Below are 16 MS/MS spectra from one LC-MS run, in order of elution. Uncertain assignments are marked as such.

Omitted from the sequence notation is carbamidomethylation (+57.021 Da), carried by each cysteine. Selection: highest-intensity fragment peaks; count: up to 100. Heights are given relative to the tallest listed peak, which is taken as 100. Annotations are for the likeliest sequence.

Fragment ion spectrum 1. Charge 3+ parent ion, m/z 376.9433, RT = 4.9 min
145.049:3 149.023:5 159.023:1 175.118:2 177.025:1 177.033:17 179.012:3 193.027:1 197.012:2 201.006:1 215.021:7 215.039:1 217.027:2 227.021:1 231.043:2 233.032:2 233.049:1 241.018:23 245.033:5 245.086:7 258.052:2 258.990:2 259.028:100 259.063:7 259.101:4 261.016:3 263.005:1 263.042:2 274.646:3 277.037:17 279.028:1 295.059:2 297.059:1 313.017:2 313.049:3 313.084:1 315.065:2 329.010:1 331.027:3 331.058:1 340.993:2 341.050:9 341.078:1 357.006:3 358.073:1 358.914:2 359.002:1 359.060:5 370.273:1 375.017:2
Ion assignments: -
Proposed sequence: no peptide assigned

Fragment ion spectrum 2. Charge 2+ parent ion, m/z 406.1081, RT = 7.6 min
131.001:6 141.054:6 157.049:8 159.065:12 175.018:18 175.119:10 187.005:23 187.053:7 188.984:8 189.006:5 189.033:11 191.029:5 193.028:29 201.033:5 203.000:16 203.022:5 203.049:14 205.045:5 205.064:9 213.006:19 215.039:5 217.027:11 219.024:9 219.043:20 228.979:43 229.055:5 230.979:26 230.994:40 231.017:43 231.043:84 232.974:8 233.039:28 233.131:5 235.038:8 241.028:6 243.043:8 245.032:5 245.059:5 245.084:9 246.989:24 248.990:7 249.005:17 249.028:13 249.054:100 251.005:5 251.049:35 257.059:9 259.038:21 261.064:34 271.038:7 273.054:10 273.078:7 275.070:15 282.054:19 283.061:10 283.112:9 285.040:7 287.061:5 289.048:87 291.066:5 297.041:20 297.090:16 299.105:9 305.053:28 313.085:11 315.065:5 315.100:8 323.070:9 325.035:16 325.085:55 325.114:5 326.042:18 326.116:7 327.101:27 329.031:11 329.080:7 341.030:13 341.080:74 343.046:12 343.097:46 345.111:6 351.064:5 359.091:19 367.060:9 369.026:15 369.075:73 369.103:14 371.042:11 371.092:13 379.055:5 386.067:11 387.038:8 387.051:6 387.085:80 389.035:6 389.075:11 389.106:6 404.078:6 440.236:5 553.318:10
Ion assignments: -
Proposed sequence: unidentified

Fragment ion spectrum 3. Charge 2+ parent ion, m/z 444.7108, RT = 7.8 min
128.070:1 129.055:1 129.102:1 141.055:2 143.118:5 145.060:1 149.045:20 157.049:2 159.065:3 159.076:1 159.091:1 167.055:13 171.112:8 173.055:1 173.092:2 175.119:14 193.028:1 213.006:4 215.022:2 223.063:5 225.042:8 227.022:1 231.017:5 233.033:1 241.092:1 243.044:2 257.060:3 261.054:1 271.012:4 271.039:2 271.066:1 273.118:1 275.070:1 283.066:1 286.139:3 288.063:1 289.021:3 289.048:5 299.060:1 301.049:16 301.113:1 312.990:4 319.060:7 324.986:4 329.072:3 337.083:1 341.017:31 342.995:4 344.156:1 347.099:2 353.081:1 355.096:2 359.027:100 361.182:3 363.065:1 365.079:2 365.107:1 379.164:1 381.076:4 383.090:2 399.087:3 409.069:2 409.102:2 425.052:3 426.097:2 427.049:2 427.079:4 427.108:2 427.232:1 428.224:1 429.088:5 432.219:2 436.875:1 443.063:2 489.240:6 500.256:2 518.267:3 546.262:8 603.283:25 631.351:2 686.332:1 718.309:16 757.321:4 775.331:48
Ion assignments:
| m/z | ion |
|---|---|
| 145.06 | a2 |
| 173.06 | b2 |
| 175.12 | y1 |
| 273.12 | y2-NH3 |
| 489.24 | y5 |
| 546.26 | y6 |
Proposed sequence: DGGLGAAGDR - 0.35; or DGLGGAAGDR - 0.10
The peaks leave doubt about the order of one residue pair.

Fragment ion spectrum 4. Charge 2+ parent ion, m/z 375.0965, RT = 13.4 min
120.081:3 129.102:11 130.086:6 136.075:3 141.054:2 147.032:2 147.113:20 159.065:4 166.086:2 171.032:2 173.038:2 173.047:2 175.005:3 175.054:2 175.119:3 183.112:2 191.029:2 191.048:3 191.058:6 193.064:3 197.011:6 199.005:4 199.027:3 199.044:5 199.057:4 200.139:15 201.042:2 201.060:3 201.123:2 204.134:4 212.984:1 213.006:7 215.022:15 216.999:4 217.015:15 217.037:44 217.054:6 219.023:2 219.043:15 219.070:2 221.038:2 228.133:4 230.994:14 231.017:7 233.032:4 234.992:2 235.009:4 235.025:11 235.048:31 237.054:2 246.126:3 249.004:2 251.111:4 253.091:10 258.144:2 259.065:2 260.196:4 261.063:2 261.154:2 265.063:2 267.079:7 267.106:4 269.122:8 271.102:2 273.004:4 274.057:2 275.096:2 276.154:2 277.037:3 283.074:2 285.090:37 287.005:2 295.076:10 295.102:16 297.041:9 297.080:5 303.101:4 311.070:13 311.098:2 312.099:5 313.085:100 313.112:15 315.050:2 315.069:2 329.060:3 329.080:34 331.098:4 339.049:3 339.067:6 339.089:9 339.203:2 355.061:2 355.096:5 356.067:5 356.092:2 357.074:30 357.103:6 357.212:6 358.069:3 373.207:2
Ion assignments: -
Proposed sequence: no peptide assigned

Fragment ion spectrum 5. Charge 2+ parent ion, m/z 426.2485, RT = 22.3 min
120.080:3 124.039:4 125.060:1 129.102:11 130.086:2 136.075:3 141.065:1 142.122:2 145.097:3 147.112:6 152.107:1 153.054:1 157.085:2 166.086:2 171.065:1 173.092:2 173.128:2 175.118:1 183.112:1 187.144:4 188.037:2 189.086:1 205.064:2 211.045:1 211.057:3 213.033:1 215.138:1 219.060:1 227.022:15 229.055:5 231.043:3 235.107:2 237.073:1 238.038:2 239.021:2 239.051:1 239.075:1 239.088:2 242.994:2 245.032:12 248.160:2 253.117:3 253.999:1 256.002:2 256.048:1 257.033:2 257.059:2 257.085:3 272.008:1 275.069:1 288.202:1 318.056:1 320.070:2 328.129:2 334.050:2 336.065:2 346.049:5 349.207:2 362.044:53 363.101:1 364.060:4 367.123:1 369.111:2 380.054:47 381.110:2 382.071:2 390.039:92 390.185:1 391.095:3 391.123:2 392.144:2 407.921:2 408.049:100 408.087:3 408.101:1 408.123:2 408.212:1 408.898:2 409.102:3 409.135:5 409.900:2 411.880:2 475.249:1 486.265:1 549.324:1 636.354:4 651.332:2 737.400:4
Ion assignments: -
Proposed sequence: unassigned

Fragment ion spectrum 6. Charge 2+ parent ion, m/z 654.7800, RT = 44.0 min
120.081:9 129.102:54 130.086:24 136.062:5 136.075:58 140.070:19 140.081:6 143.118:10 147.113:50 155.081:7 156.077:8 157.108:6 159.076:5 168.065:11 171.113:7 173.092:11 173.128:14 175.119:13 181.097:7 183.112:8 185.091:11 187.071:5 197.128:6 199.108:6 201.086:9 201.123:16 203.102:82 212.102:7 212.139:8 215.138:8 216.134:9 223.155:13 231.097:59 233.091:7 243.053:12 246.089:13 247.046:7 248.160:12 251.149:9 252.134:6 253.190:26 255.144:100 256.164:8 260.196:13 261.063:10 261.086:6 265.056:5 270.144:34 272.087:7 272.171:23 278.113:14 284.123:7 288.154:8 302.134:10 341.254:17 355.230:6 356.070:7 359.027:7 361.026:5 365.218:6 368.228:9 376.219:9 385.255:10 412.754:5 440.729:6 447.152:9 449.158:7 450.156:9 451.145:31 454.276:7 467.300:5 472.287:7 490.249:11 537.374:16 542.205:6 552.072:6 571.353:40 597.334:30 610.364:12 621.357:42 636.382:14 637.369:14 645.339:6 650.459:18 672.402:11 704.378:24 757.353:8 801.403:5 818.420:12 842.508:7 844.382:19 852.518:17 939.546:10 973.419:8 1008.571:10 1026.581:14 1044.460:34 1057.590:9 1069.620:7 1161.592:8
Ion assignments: -
Proposed sequence: unassigned

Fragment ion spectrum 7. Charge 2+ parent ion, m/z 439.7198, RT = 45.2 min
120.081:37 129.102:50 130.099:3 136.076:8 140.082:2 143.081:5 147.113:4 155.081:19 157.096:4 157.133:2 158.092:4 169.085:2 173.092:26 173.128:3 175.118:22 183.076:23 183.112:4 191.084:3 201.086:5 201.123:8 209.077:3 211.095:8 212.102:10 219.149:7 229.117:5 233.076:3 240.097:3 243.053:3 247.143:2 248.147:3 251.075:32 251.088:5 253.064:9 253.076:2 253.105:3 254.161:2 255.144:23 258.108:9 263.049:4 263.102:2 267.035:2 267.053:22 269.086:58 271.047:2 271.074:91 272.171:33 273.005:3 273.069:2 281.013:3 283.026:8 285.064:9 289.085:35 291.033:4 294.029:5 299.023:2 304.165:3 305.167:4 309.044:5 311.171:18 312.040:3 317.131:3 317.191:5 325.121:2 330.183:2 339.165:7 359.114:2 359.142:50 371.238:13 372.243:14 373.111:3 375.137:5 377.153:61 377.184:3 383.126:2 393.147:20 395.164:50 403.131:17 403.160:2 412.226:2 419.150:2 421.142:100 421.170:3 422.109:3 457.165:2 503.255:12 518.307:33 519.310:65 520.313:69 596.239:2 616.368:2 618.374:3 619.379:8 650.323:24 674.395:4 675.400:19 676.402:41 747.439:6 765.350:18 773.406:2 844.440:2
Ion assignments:
| m/z | ion |
|---|---|
| 120.08 | imm. F |
| 158.09 | y1-NH3 |
| 175.12 | y1 |
| 201.12 | a2 |
| 229.12 | b2 |
| 317.19 | y3 |
| 503.26 | y5 |
| 650.32 | y6 |
| 765.35 | y7 |
Proposed sequence: IDFGEAAR - 0.65

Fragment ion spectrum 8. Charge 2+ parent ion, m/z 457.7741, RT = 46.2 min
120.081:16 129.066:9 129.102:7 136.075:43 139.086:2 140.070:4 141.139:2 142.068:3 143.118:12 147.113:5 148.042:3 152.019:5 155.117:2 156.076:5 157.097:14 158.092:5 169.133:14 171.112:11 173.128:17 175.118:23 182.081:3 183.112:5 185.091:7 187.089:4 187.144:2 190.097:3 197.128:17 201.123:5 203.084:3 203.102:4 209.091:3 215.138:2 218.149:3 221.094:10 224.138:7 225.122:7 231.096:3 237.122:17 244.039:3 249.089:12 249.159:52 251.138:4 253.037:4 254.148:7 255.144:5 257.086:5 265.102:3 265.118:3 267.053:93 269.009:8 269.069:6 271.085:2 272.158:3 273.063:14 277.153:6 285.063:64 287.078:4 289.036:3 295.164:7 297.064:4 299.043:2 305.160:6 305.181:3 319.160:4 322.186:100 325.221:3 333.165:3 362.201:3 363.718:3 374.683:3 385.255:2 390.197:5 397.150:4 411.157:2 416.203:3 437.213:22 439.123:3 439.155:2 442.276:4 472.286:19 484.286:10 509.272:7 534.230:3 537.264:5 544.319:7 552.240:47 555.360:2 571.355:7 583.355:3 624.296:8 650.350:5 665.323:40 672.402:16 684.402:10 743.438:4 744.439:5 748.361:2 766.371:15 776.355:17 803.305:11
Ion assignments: -
Proposed sequence: no confident match

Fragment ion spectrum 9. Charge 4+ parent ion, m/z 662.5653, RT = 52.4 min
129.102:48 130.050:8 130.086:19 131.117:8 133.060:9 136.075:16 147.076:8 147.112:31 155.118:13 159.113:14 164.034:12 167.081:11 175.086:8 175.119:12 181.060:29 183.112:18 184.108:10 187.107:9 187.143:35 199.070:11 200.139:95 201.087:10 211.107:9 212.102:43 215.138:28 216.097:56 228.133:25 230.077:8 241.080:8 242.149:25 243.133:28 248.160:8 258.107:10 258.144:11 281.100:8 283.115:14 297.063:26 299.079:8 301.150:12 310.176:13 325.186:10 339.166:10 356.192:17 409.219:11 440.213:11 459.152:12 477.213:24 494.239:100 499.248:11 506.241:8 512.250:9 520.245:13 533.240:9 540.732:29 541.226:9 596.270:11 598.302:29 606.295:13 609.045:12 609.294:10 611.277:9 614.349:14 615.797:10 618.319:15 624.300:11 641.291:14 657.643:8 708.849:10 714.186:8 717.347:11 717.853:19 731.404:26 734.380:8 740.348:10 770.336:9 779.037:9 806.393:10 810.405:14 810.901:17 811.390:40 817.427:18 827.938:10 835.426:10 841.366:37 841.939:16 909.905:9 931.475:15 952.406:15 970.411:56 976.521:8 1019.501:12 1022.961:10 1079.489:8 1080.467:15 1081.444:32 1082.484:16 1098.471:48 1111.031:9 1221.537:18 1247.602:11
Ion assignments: -
Proposed sequence: no confident match

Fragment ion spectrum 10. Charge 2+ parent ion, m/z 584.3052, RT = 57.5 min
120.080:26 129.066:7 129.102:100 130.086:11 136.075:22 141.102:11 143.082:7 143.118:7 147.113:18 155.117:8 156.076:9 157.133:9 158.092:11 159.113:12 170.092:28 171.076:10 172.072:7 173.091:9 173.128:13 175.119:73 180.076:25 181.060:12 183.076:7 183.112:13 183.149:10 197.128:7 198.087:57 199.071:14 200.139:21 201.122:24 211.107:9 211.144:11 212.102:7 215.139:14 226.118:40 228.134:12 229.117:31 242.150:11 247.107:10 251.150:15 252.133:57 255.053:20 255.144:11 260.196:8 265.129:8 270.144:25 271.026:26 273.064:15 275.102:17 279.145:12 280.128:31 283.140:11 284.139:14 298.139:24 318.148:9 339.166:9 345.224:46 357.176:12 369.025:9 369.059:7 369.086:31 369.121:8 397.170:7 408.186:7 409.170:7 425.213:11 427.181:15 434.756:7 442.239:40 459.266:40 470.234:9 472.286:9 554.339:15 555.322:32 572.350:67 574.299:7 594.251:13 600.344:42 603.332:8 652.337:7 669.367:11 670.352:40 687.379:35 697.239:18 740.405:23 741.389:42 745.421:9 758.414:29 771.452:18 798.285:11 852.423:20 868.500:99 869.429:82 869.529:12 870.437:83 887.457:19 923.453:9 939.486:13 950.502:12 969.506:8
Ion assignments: -
Proposed sequence: no confident match

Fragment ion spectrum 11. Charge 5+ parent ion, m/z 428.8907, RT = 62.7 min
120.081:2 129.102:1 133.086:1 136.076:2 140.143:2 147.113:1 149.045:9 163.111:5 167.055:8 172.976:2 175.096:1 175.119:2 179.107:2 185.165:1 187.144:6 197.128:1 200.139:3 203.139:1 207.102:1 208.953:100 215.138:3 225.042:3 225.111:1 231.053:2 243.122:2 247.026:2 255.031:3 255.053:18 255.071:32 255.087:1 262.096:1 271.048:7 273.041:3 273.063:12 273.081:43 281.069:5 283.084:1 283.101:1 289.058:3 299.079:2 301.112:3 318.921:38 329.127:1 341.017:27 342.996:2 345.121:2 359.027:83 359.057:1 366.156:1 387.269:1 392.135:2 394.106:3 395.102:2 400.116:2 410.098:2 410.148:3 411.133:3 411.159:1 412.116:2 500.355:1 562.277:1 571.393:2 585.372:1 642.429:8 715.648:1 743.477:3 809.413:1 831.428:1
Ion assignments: -
Proposed sequence: no confident match

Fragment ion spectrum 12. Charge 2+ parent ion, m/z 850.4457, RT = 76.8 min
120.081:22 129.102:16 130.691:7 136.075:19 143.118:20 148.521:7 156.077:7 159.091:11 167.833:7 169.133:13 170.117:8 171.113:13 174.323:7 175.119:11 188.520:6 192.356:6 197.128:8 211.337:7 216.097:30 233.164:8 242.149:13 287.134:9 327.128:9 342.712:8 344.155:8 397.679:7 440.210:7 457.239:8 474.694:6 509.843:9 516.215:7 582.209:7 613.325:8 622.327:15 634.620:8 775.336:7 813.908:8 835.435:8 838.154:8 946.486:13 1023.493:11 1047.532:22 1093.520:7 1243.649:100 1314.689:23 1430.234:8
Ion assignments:
| m/z | ion |
|---|---|
| 143.12 | a2 |
| 169.13 | internal-PV-CO |
| 171.11 | b2 |
| 175.12 | y1 |
| 197.13 | internal-PV |
| 216.10 | internal-SQ |
| 287.13 | internal-SQA |
| 440.21 | b5-NH3 |
| 457.24 | b5 |
| 613.33 | y11-H2O++ |
| 622.33 | y11++ |
| 946.49 | y8 |
| 1047.53 | y9 |
| 1243.65 | y11 |
| 1314.69 | y12 |
Proposed sequence: GISQAPVTATEDLEIR - 0.90

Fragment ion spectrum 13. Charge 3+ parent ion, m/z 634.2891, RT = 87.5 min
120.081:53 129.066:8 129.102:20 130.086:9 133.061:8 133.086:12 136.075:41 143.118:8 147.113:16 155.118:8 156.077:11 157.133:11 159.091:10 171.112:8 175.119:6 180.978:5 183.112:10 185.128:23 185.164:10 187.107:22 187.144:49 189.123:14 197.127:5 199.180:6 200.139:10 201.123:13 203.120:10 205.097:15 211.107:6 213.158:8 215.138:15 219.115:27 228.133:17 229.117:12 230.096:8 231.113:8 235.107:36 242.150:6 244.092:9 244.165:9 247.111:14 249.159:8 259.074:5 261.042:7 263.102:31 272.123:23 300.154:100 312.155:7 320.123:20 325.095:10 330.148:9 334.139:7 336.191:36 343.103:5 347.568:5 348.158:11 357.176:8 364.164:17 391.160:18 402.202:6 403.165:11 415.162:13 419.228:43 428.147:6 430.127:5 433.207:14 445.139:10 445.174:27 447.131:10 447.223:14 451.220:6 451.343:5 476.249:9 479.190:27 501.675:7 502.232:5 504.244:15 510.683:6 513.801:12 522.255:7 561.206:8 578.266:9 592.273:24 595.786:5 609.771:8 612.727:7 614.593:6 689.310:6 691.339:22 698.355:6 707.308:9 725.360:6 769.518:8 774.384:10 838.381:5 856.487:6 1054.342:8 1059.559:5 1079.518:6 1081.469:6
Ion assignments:
| m/z | ion |
|---|---|
| 129.10 | y1-H2O |
| 130.09 | y1-NH3 |
| 147.11 | y1 |
| 183.11 | b2-CH4SO |
| 219.12 | a2 |
| 247.11 | b2 |
| 330.15 | b3-H2O |
| 348.16 | b3 |
| 364.16 | y3 |
| 578.27 | b5 |
| 592.27 | y5 |
| 691.34 | y6 |
| 707.31 | b6 |
| 774.38 | y7-CH4SO |
| 838.38 | y7 |
| 1081.47 | y9 |
Proposed sequence: M[Oxidation]VTMVEIDQM[Oxidation]VIDGCK - 0.98

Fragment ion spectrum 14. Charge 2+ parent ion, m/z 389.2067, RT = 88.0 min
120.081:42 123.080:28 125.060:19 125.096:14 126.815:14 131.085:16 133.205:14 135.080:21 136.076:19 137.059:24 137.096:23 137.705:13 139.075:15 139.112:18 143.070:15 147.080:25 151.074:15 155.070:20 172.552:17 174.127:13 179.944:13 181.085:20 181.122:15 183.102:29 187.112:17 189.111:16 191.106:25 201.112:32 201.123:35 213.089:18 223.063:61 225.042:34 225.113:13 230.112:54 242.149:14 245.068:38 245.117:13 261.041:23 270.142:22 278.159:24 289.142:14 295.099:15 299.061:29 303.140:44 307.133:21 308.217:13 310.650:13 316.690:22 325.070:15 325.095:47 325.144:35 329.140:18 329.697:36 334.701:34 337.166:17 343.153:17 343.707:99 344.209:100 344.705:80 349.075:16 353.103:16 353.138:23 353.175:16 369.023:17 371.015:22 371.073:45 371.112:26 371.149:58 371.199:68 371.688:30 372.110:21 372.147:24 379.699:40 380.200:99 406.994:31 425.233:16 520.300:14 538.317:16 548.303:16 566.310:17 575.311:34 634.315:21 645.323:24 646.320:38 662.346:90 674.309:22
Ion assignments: -
Proposed sequence: unassigned

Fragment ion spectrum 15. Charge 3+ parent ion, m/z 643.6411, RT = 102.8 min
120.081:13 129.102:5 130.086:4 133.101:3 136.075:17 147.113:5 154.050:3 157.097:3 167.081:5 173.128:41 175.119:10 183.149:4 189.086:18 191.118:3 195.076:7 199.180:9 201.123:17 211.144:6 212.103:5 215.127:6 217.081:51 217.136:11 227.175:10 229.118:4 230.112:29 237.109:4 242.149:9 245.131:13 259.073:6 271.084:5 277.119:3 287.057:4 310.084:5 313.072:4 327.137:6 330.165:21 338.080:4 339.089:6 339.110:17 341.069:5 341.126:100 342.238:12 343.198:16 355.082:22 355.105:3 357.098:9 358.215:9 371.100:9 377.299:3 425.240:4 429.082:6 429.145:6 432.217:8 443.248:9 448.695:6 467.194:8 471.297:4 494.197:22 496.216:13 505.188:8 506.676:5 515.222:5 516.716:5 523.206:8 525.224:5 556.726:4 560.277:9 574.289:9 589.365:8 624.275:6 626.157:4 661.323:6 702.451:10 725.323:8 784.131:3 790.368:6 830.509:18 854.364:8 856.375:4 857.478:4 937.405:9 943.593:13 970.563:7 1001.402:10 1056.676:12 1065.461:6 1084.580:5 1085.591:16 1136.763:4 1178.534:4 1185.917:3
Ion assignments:
| m/z | ion |
|---|---|
| 175.12 | y1 |
| 189.09 | a2 |
| 217.08 | b2 |
| 330.17 | b3 |
| 425.24 | b4-H2O |
| 432.22 | y4-CH4SO |
| 443.25 | b4 |
| 496.22 | y4 |
| 560.28 | y5-CH4SO |
| 574.29 | b5 |
| 624.28 | y5 |
| 661.32 | y6-CH4SO |
| 725.32 | y6 |
| 790.37 | y7-CH4SO |
| 854.36 | y7 |
| 937.41 | y8-CH4SO |
| 1001.40 | y8 |
| 1065.46 | y9-CH4SO |
Proposed sequence: SELLMIIQM[Oxidation]ETQSSM[Oxidation]R - 0.99
Further peaks fit a co-eluting peptide: TQLIQLSTLLR/2 at m/z 643.39, with b2 230.11, b3 343.20, y5 589.37, y6 702.45, y7 830.51, y8 943.59, y9 1056.68

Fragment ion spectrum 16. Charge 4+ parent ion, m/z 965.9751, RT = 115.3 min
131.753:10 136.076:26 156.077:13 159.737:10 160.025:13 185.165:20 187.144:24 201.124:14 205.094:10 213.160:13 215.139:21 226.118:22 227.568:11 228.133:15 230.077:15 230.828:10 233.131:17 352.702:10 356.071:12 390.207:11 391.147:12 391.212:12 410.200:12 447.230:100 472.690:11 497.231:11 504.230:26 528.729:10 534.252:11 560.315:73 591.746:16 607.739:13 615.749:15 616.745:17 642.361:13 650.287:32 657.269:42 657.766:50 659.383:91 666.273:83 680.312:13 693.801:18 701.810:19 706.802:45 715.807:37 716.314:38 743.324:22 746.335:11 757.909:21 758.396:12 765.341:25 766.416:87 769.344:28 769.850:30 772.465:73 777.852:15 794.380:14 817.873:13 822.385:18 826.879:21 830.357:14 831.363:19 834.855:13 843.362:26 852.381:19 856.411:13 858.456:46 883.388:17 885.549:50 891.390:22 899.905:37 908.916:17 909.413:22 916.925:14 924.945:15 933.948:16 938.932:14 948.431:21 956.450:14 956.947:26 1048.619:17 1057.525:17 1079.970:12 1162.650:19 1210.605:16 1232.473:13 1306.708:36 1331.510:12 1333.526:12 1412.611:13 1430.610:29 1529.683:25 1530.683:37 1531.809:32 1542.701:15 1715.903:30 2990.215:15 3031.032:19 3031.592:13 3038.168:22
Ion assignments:
| m/z | ion |
|---|---|
| 136.08 | imm. Y |
| 185.17 | internal-VI-CO |
| 187.14 | internal-IT-CO |
| 201.12 | internal-TV |
| 213.16 | internal-VI |
| 215.14 | internal-IT |
| 226.12 | internal-PQ |
| 390.21 | y3 |
| 391.15 | internal-TSSD |
| 410.20 | internal-PSPQ |
| 447.23 | y4 |
| 560.32 | y5 |
| 615.75 | b11++ |
| 642.36 | y6-NH3 |
| 657.27 | b12-H2O++ |
| 657.77 | b12-H2O++ iso1 |
| 659.38 | y6 |
| 666.27 | b12++ |
| 706.80 | b13-H2O++ |
| 715.81 | b13++ |
| 716.31 | b13++ iso1 |
| 743.32 | b6 |
| 757.91 | y14-NH3++ |
| 765.34 | b14++ |
| 766.42 | y14++ |
| 772.47 | y7 |
| 830.36 | b7 |
| 858.46 | y16++ |
| 885.55 | y8 |
| 1048.62 | y9 |
| 1162.65 | y10 |
| 1306.71 | y12 |
| 1412.61 | b13-H2O |
| 1430.61 | b13 |
| 1529.68 | b14 |
| 1530.68 | b14 iso1 |
| 1531.81 | y14 |
| 1715.90 | y16 |
Proposed sequence: VMDM[Oxidation]LHSMGPDTVVITSSDLPSPQGSNYLIVLGSQR - 0.55; or VM[Oxidation]DMLHSMGPDTVVITSSDLPSPQGSNYLIVLGSQR - 0.35
Same sequence; the site is what is uncertain.

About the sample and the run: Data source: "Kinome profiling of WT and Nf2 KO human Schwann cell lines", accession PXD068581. The sample material stems from Homo sapiens. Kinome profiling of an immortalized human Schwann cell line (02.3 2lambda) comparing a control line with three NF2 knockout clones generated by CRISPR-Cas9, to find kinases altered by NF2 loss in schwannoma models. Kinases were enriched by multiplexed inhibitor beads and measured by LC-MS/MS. Proteolytic enzyme: trypsin. Run on Q Exactive HF, fragmented with HCD.